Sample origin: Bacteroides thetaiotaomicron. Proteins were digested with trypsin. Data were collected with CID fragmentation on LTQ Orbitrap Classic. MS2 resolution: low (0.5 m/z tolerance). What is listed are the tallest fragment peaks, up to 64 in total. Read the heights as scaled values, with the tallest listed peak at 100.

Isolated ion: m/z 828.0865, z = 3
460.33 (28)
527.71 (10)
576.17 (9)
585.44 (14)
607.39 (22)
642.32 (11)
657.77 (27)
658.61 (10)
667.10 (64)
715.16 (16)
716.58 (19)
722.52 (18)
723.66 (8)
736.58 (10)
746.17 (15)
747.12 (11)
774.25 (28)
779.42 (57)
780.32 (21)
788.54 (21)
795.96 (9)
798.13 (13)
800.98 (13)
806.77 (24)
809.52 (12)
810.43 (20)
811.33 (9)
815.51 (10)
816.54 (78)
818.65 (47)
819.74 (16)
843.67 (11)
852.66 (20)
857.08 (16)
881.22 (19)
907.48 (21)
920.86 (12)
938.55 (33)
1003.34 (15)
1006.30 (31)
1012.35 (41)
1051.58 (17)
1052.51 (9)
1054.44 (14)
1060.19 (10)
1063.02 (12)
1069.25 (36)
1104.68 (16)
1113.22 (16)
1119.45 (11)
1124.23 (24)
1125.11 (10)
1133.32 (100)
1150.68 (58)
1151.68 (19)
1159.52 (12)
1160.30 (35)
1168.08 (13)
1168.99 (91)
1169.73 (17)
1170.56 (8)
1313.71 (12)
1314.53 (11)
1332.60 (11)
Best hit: AWTLGLKPAIVYDM[+15.9949]QGDFNQAK - moderate / AWTLGIKPAIVYDM[+15.9949]QGDFNQAK - very weak
The I/L forms fit the peaks equally well.
Ion assignments (top candidate): 460.33 = y4, 607.39 = y5, 722.52 = y6, 779.42 = y7, 907.48 = y8, 1054.44 = y9, 585.44 = y10++, 1332.60 = y11, 667.10 = y11++, 716.58 = y12++, 857.08 = y15++, 1006.30 = y18++, 1113.22 = y20++, 642.32 = b6, 1150.68 = b11, 576.17 = b11++, 1313.71 = b12, 715.16 = b13++, 788.54 = b14++, 852.66 = b15++, 881.22 = b16++, 1012.35 = b18++, 1069.25 = b19++, 1133.32 = b20++, 1168.99 = b21++, 843.67 = b15-H2O++, 1060.19 = b19-H2O++, 1124.23 = b20-H2O++, 657.77 = b12++ or y11-H2O++, 938.55 = b9 or b17++, 723.66 = y6 M+1, 780.32 = y7 M+1, 1151.68 = b11 M+1, 1314.53 = b12 M+1